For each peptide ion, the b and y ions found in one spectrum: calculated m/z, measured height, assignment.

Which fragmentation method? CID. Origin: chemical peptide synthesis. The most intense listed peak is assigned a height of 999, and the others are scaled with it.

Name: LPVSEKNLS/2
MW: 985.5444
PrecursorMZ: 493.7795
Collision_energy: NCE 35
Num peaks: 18
211.144 107 b2
219.134 107 y2
310.213 89 b3
327.695 18 b6(2+)
384.716 107 b7(2+)
388.711 36 y7(2+)
397.245 54 b4
437.237 999 y8(2+)
441.258 268 b8(2+)
461.272 107 y4
526.287 54 b5
590.314 71 y5
654.382 71 b6
677.346 321 y6
768.425 107 b7
776.415 232 y7
873.468 71 y8
881.509 54 b8

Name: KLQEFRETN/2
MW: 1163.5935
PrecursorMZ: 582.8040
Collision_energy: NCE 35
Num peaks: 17
234.108 74 y2
242.186 148 b2
370.245 111 b3
401.732 111 b6(2+)
462.215 74 y7(2+)
466.253 148 b7(2+)
499.287 370 b4
516.777 703 b8(2+)
519.252 370 y4
646.356 111 b5
666.321 592 y5
795.363 592 y6
802.457 74 b6
923.422 999 y7
931.500 74 b7
1032.547 222 b8
1036.506 925 y8

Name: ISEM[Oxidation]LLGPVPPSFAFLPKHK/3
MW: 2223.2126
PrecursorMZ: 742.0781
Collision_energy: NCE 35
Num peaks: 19
477.201 50 b4
509.319 30 y4
590.285 120 b5
622.404 10 y5
634.861 280 y11(2+)
684.395 20 y12(2+)
703.370 250 b6
732.922 320 y13(2+)
760.391 100 b7
761.432 999 y14(2+)
817.974 340 y15(2+)
840.509 10 y7
874.517 70 y16(2+)
948.034 50 y17(2+)
956.512 60 b9
1012.556 20 y18(2+)
1056.072 10 y19(2+)
1171.662 10 y10
1268.715 20 y11

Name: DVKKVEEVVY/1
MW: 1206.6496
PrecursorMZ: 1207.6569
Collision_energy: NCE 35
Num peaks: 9
471.293 10 b4
570.361 50 b5
699.404 40 b6
828.446 100 b7
865.467 40 y7
927.515 500 b8
993.562 20 y8
1026.583 999 b9
1092.630 60 y9

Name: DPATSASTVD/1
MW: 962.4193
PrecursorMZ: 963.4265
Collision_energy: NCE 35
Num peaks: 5
543.241 154 b6
630.273 154 b7
680.310 31 y7
731.321 215 b8
830.389 999 b9

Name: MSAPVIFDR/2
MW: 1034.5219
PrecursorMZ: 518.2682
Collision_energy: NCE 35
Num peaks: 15
175.119 30 y1
219.080 90 b2
290.117 190 b3
387.170 20 b4
409.232 470 y7(2+)
437.214 150 y3
452.748 10 y8(2+)
486.238 50 b5
550.298 170 y4
599.322 50 b6
649.367 60 y5
746.391 999 b7
817.457 300 y7
861.417 20 b8
904.489 220 y8

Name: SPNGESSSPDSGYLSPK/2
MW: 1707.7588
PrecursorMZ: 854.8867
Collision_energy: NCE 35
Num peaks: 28
244.166 20 y2
331.198 110 y3
356.156 20 b4
444.282 30 y4
485.199 160 b5
572.231 60 b6
607.345 50 y5
659.263 30 b7
664.366 70 y6
705.823 20 y14(2+)
746.295 120 b8
751.398 270 y7
762.844 70 y15(2+)
811.371 110 y16(2+)
866.425 20 y8
958.375 140 b10
963.478 999 y9
1045.407 20 b11
1050.510 440 y10
1102.428 10 b12
1137.542 400 y11
1224.574 679 y12
1265.492 30 b13
1353.617 70 y13
1378.576 90 b14
1410.638 170 y14
1465.608 130 b15
1524.681 50 y15

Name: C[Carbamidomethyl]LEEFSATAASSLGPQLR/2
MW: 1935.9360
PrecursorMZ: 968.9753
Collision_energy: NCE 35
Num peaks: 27
403.165 20 b3
513.314 480 y4
532.207 40 b4
570.336 999 y5
679.276 50 b5
683.420 260 y6
766.308 40 b6
770.452 310 y7
837.345 80 b7
857.484 460 y8
888.960 20 y17(2+)
928.521 420 y9
938.392 120 b8
999.558 220 y10
1009.430 80 b9
1080.467 170 b10
1100.606 230 y11
1167.499 110 b11
1171.643 90 y12
1254.531 40 b12
1258.675 150 y13
1367.615 100 b13
1405.743 50 y14
1424.636 190 b14
1534.786 30 y15
1663.829 20 y16
1762.832 20 b17

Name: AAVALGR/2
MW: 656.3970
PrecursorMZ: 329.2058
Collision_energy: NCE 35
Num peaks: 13
143.081 290 b2
175.119 90 y1
232.140 260 y2
242.150 420 b3
258.169 669 y5(2+)
293.687 40 y6(2+)
313.187 230 b4
345.224 370 y3
416.262 999 y4
426.271 250 b5
483.293 20 b6
515.330 959 y5
586.367 30 y6

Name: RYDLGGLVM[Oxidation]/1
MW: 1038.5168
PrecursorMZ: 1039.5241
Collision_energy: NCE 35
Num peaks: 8
320.172 50 b2
435.227 709 y4
548.283 140 b4
605.304 50 b5
662.326 80 b6
775.410 210 b7
874.478 999 b8
883.423 10 y8

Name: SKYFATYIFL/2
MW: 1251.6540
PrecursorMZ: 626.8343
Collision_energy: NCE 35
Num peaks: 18
216.134 70 b2
279.170 669 y2
379.198 50 b3
392.254 110 y3
487.753 90 b8(2+)
526.266 320 b4
555.318 509 y4
561.287 559 b9(2+)
583.318 50 y9(2+)
597.303 350 b5
656.365 170 y5
698.351 579 b6
727.403 170 y6
861.414 240 b7
874.471 20 y7
974.498 999 b8
1037.534 140 y8
1121.567 260 b9